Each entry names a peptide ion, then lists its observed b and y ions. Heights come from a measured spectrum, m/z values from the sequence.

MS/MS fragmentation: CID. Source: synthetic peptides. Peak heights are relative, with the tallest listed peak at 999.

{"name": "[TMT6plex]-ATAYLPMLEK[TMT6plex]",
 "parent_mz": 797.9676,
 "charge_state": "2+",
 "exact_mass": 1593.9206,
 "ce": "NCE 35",
 "m_z": [301.207, 376.276, 402.255, 473.292, 505.318, 618.402, 636.355, 749.440, 846.492, 959.580, 977.533, 1090.617, 1122.643, 1193.680, 1219.659, 1294.728],
 "rel_int": [80, 180, 90, 180, 100, 90, 509, 799, 999, 230, 50, 60, 170, 80, 90, 110],
 "ann": ["b1", "y1", "b2", "b3", "y2", "y3", "b4", "b5", "b6", "y6", "b7", "b8", "y7", "y8", "b9", "y9"]}

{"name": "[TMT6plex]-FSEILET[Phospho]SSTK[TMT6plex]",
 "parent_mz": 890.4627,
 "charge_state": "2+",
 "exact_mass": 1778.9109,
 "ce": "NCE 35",
 "m_z": [376.276, 377.239, 464.271, 477.323, 564.355, 593.313, 594.310, 651.387, 658.831, 706.397, 819.481, 832.401, 948.524, 961.444, 1074.528, 1129.538, 1187.612, 1216.570, 1303.602, 1316.655, 1403.687, 1404.650],
 "rel_int": [739, 180, 100, 360, 70, 130, 40, 360, 110, 150, 270, 999, 270, 30, 50, 90, 90, 50, 290, 10, 140, 170],
 "ann": ["y1", "b1", "b2", "y2", "y3", "b3", "y8^2", "y4", "y9^2", "b4", "b5", "y5", "b6", "y6", "y7", "b7", "y8", "b8", "b9", "y9", "y10", "b10"]}

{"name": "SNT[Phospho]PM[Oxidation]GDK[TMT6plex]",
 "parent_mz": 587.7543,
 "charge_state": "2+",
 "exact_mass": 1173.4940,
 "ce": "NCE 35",
 "m_z": [202.082, 348.183, 376.276, 383.096, 396.710, 480.149, 487.217, 491.303, 544.238, 548.324, 627.184, 684.206, 695.360, 792.412, 799.233],
 "rel_int": [120, 50, 519, 330, 959, 50, 230, 180, 120, 509, 140, 40, 70, 999, 140],
 "ann": ["b2", "y4^2", "y1", "b3", "y5^2", "b4", "y6^2", "y2", "y7^2", "y3", "b5", "b6", "y4", "y5", "b7"]}

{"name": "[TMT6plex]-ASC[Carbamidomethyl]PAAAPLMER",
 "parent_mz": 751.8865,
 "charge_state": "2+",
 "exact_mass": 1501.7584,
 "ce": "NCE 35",
 "m_z": [301.207, 304.162, 388.239, 435.202, 478.255, 548.286, 558.270, 645.339, 716.376, 787.413, 858.434, 955.503, 1068.571, 1115.534, 1199.611, 1202.566, 1328.654],
 "rel_int": [170, 10, 170, 20, 60, 440, 20, 310, 410, 490, 869, 999, 100, 200, 80, 430, 270],
 "ann": ["b1", "y2", "b2", "y3", "y9^2", "y4", "y10^2", "y5", "y6", "y7", "b7", "y9", "b9", "y10", "b10", "y11", "b11"]}

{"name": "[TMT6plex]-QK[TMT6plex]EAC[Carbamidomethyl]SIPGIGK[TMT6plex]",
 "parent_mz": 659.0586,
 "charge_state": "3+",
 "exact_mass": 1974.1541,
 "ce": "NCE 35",
 "m_z": [350.731, 358.229, 376.276, 422.768, 433.297, 458.287, 538.302, 546.381, 581.818, 603.403, 630.845, 638.360, 686.887, 700.456, 715.487, 771.939, 800.450, 809.474, 813.540, 900.572, 915.566, 1162.629, 1275.713],
 "rel_int": [100, 10, 20, 50, 120, 30, 70, 50, 539, 80, 40, 999, 20, 849, 80, 70, 10, 20, 20, 30, 10, 20, 50],
 "ann": ["y5^2", "b1", "y1", "b3^2", "y2", "b4^2", "b5^2", "y3", "b6^2", "y4", "y10^2", "b7^2", "b8^2", "y5", "b2", "b10^2", "b11^2", "y11^2", "y6", "y7", "b4", "b6", "b7"]}

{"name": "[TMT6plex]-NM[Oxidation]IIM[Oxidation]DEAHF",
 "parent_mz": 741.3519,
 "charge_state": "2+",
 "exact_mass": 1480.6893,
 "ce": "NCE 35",
 "m_z": [303.145, 344.213, 374.182, 491.249, 503.225, 604.333, 618.252, 658.812, 717.417, 765.287, 864.452, 878.371, 979.479, 991.455, 1108.522, 1138.491, 1179.559],
 "rel_int": [260, 20, 100, 20, 140, 90, 80, 999, 150, 40, 80, 30, 240, 10, 200, 10, 599],
 "ann": ["y2", "b1", "y3", "b2", "y4", "b3", "y5", "b9^2", "b4", "y6", "b5", "y7", "b6", "y8", "b7", "y9", "b8"]}

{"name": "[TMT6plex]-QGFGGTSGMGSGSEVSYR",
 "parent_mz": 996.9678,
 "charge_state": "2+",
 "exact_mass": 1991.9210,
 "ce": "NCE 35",
 "m_z": [338.182, 358.229, 415.250, 425.214, 471.220, 524.283, 562.319, 619.340, 653.325, 659.291, 676.362, 687.801, 716.312, 740.357, 777.409, 789.846, 797.379, 818.357, 864.441, 884.411, 921.463, 941.432, 1052.503, 1072.473, 1109.525, 1129.494, 1196.557, 1216.526, 1253.578, 1317.574, 1340.610, 1374.595, 1431.617, 1469.653, 1568.721, 1578.685, 1635.707, 1655.753, 1818.817],
 "rel_int": [31, 219, 156, 94, 31, 219, 156, 156, 62, 62, 187, 62, 156, 156, 187, 94, 999, 156, 281, 281, 406, 437, 312, 94, 94, 312, 94, 156, 94, 125, 94, 187, 187, 312, 187, 94, 406, 62, 219],
 "ann": ["y2", "b1", "b2", "y3", "y9^2", "y4", "b3", "b4", "y5", "y13^2", "b5", "y14^2", "y15^2", "y6", "b6", "y16^2", "y7", "y17^2", "b7", "y8", "b8", "y9", "b9", "y10", "b10", "y11", "b11", "y12", "b12", "y13", "b13", "y14", "y15", "b14", "b15", "y16", "y17", "b16", "b17"]}

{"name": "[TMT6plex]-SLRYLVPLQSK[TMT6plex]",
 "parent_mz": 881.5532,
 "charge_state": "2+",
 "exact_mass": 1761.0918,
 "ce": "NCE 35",
 "m_z": [376.276, 430.286, 463.308, 586.387, 588.863, 591.366, 650.403, 693.919, 704.450, 723.456, 749.451, 801.503, 862.535, 900.572, 961.603, 1013.656, 1058.656, 1171.740, 1176.719, 1299.799, 1332.820, 1386.831],
 "rel_int": [137, 20, 137, 137, 39, 98, 78, 59, 98, 78, 20, 999, 137, 98, 685, 59, 20, 78, 157, 118, 20, 118],
 "ann": ["y1", "b2", "y2", "b3", "y8^2", "y3", "b9^2", "b10^2", "y4", "y10^2", "b4", "y5", "b5", "y6", "b6", "y7", "b7", "b8", "y8", "b9", "y9", "b10"]}

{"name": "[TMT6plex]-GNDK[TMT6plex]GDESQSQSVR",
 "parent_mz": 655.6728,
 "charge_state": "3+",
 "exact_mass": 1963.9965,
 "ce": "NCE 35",
 "m_z": [274.187, 287.192, 361.219, 396.204, 401.235, 437.263, 465.774, 489.278, 516.262, 518.239, 523.288, 546.749, 576.310, 587.809, 631.325, 695.354, 704.369, 725.378, 738.870, 782.892, 791.401, 802.899, 839.913, 846.415, 873.519, 895.950, 920.443, 1035.470, 1045.568, 1092.492],
 "rel_int": [20, 20, 20, 20, 20, 30, 20, 20, 370, 20, 999, 20, 80, 220, 70, 100, 20, 679, 40, 20, 150, 60, 40, 170, 50, 220, 410, 20, 20, 20],
 "ann": ["y2", "b1", "y3", "y7^2", "b2", "b4^2", "b5^2", "y4", "b3", "y9^2", "b6^2", "y10^2", "y5", "b7^2", "b8^2", "b9^2", "y6", "y11^2", "b10^2", "y12^2", "y7", "b11^2", "y13^2", "b12^2", "b4", "b13^2", "y8", "y9", "b6", "y10"]}

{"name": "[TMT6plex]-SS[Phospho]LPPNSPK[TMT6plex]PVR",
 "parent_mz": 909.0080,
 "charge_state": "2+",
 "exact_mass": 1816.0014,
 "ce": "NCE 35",
 "m_z": [317.202, 371.240, 484.201, 513.817, 597.285, 610.869, 667.411, 723.892, 728.498, 750.910, 772.418, 791.390, 821.952, 825.551, 912.583, 992.465, 1026.626, 1123.678, 1220.731, 1333.815, 1446.776, 1642.897],
 "rel_int": [50, 90, 30, 10, 80, 120, 40, 10, 20, 40, 40, 30, 40, 240, 30, 10, 10, 40, 999, 180, 70, 30],
 "ann": ["b1", "y3", "b2", "y7^2", "b3", "y9^2", "y10^2", "b9^2", "y4", "y11^2", "b10^2", "b5", "b11^2", "y5", "y6", "b7", "y7", "y8", "y9", "y10", "b9", "b11"]}